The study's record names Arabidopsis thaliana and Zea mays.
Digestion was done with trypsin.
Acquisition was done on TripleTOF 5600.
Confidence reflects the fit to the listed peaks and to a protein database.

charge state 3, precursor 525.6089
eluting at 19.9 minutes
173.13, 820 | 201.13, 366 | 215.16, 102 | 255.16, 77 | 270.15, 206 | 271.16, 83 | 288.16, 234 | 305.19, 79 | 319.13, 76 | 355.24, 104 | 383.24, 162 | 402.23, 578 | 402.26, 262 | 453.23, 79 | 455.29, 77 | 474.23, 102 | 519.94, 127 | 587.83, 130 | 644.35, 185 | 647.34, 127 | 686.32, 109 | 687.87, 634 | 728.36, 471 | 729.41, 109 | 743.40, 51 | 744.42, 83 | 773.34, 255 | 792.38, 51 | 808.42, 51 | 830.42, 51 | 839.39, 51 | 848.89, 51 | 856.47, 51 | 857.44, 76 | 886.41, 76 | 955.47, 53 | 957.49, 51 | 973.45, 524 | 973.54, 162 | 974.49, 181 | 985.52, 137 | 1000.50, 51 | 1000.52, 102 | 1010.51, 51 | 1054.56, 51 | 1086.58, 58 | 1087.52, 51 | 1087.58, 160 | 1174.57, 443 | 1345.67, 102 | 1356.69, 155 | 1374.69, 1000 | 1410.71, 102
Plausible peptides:
  SLSLSSGSKPNDPSAK: high, 99%
PTMs: none
Elemental formula: C65H111N19O26
Calculated mass: 1573.7948 Da
Precursor mass error: +6.4 ppm
Explained intensity: 62%
Backbone bonds with an ion: 10 of 15
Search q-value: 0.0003
Neutral mass: 1573.805 Da
Ions assigned: {"a2": 173.13, "b2": 201.13, "b3-H2O": 270.15, "b3": 288.16, "y3": 305.19, "internal-SSGS": 319.13, "b4-H2O": 383.24, "y4": 402.23, "parent-NH3(3+)": 519.94, "y13(2+)": 644.35, "y14(2+)": 687.87, "y7": 728.36, "y15(2+)": 744.42, "b9-NH3": 830.42, "y8": 856.47, "y10": 1000.50, "y11": 1087.52, "y12": 1174.57, "y14-H2O": 1356.69, "y14": 1374.69, "b15-H2O": 1410.71}